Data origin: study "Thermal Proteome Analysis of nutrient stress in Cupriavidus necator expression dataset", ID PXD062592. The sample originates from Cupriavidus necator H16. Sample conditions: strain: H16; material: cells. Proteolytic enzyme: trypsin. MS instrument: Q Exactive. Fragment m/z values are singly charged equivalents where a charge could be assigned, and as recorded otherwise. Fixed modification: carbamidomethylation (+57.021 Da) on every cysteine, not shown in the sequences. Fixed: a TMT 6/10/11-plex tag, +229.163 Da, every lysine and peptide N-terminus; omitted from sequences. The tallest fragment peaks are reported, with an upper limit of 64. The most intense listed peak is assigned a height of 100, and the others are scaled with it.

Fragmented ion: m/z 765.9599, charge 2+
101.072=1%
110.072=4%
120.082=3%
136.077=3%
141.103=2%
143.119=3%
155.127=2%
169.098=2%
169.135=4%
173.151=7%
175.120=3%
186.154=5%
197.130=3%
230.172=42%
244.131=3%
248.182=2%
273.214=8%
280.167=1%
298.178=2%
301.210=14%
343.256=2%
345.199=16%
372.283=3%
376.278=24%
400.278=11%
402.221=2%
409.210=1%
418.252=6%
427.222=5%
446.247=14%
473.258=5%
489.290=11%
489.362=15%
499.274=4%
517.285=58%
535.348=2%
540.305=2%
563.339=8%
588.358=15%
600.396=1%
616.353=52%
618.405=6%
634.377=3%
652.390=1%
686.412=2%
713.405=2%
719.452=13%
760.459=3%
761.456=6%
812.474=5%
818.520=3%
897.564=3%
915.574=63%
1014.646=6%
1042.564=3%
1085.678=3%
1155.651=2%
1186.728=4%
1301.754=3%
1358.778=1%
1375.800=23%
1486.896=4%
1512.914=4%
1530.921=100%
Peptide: DTAVPVTELK
Probability correct: 99%
Could also be: none close
Modifications: only the fixed ones; Molecular formula: C63[13C]8H121N13[15N]2O21; Calculated mass: 1529.9071 Da; Precursor error: -1.2 ppm; Matched intensity: 77%; Bond coverage: 9 of 9; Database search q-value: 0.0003; Specificity: one end was not made by the enzyme; Order not fixed by the main ion series: none
Ions assigned:
1530.921,precursor
915.574,y6
517.285,b3
616.353,b4
230.172,whole tag
376.278,y1
345.199,b1
588.358,a4
489.362,y2
446.247,b2
719.452,y4
489.290,a3
418.252,a2
1014.646,y7
618.405,y3
427.222,internal PVTE
812.474,b6
1186.728,y9
169.135,internal VP-CO
499.274,b3-H2O
1042.564,b8
197.130,internal VP
1085.678,y8
818.520,y5
897.564,y6-H2O
298.178,internal PVT
1155.651,b9
713.405,b5
540.305,internal PVTEL
280.167,internal PVT-H2O
600.396,y3-H2O